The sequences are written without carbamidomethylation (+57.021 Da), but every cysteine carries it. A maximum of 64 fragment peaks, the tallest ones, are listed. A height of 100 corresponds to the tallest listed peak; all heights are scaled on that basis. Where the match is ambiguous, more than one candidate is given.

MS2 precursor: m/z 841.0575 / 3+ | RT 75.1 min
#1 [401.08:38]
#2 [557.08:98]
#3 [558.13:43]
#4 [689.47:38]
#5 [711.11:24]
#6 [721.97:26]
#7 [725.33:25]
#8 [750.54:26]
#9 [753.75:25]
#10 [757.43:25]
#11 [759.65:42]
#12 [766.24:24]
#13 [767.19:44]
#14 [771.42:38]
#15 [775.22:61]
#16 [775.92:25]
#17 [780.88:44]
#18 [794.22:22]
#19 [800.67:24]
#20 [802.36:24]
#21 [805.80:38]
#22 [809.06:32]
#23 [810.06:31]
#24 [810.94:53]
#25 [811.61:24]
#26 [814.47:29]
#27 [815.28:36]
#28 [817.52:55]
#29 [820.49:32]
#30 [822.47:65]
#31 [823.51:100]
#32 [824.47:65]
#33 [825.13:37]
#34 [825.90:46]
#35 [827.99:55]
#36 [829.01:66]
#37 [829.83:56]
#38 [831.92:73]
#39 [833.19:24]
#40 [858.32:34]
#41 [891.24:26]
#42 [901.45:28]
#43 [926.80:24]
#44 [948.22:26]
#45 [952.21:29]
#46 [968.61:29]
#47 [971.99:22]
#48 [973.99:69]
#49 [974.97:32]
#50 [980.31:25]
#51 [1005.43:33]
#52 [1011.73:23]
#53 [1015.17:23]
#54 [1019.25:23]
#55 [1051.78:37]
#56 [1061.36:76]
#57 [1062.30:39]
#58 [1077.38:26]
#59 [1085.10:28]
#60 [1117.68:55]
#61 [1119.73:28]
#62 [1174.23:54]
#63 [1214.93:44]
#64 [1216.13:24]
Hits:
1. FEQCDYEIEYADGGSSLGVLLR	fair, 70%
Precursor neutral mass: 2520.151 Da
Ions assigned:
#1 [401.08:38] = y3
#2 [557.08:98] = y5
#3 [558.13:43] = y5 iso1
#4 [689.47:38] = ?
#5 [711.11:24] = ?
#6 [721.97:26] = ?
#7 [725.33:25] = ?
#8 [750.54:26] = ?
#9 [753.75:25] = ?
#10 [757.43:25] = y7
#11 [759.65:42] = ?
#12 [766.24:24] = ?
#13 [767.19:44] = ?
#14 [771.42:38] = ?
#15 [775.22:61] = y15²⁺
#16 [775.92:25] = ?
#17 [780.88:44] = ?
#18 [794.22:22] = ?
#19 [800.67:24] = ?
#20 [802.36:24] = ?
#21 [805.80:38] = ?
#22 [809.06:32] = ?
#23 [810.06:31] = ?
#24 [810.94:53] = b13²⁺
#25 [811.61:24] = ?
#26 [814.47:29] = ?
#27 [815.28:36] = ?
#28 [817.52:55] = ?
#29 [820.49:32] = ?
#30 [822.47:65] = ?
#31 [823.51:100] = ?
#32 [824.47:65] = ?
#33 [825.13:37] = ?
#34 [825.90:46] = ?
#35 [827.99:55] = ?
#36 [829.01:66] = ?
#37 [829.83:56] = ?
#38 [831.92:73] = ?
#39 [833.19:24] = ?
#40 [858.32:34] = ?
#41 [891.24:26] = ?
#42 [901.45:28] = y9
#43 [926.80:24] = b16²⁺
#44 [948.22:26] = ?
#45 [952.21:29] = ?
#46 [968.61:29] = ?
#47 [971.99:22] = b7
#48 [973.99:69] = ?
#49 [974.97:32] = ?
#50 [980.31:25] = ?
#51 [1005.43:33] = ?
#52 [1011.73:23] = b18²⁺
#53 [1015.17:23] = ?
#54 [1019.25:23] = ?
#55 [1051.78:37] = ?
#56 [1061.36:76] = b19²⁺
#57 [1062.30:39] = ?
#58 [1077.38:26] = ?
#59 [1085.10:28] = b8
#60 [1117.68:55] = b20²⁺
#61 [1119.73:28] = ?
#62 [1174.23:54] = b21²⁺
#63 [1214.93:44] = ?
#64 [1216.13:24] = ?

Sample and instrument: Cleavage enzyme: trypsin. Fragmentation method: CID. Fragment m/z values are accurate only to about 0.5.